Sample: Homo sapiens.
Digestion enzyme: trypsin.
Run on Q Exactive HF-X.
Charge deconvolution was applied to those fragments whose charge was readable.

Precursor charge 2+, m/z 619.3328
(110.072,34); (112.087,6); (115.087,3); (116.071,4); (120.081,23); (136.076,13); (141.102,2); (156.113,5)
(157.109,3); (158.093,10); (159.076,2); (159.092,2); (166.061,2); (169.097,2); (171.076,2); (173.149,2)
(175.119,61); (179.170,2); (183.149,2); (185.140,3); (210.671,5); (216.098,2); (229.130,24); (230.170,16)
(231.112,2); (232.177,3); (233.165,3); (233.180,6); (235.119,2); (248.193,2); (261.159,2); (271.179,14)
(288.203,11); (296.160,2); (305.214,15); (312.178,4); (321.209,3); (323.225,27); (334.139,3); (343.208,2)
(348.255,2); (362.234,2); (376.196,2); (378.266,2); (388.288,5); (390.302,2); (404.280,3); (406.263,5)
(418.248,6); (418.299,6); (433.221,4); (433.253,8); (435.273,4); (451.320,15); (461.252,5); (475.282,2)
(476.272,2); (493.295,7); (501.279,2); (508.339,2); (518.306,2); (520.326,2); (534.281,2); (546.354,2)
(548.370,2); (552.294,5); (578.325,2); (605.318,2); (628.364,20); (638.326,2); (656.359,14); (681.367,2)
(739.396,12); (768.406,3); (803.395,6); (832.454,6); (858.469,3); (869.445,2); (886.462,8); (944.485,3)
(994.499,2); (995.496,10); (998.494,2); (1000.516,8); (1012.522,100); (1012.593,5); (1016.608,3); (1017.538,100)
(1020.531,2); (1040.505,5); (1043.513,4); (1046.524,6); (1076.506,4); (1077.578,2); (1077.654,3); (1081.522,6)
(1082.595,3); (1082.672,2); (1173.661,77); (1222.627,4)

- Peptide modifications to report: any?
  Yep: a TMTpro tag on the N-terminus and oxidation on M4.

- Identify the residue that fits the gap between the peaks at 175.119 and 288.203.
  The gap equals 113.084 and corresponds to leucine or isoleucine (L/I), which has a residue mass of 113.084.

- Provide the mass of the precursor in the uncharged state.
  1236.651 Da, which is the difference m/z − 1.00728 multiplied by 2.

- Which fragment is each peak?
  m/z 175.119: y1
m/z 288.203: y2
m/z 435.273: y3
m/z 406.263: b1
m/z 493.295: b2
m/z 656.359: b3
m/z 803.395: b4
m/z 157.109: y1-H2O
m/z 158.093: y1-NH3
m/z 271.179: y2-NH3
m/z 418.248: y3-NH3
m/z 518.306: y4-CH4SO
m/z 768.406: y6-CH4SO
m/z 475.282: b2-H2O
m/z 739.396: b4-CH4SO
m/z 886.462: b5-CH4SO
m/z 378.266: a1
m/z 628.364: a3
m/z 112.087: imm. R-NH3
m/z 120.081: imm. F
m/z 136.076: imm. Y
m/z 305.214: whole tag

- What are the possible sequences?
  (tmtpro)-TSYM(ox)FLR
ID confidence: 98%

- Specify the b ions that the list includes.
  b1, b2, b3 and b4.

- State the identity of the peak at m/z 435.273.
  m/z 435.273 is identified as y3, representing the last 3 residues (FLR), charge 1+.

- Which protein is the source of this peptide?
  [Pyruvate dehydrogenase (acetyl-transferring)] kinase isozyme 3, mitochondrial (PDK3, Q15120), residues 44 to 50.

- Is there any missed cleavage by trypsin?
  No site was missed.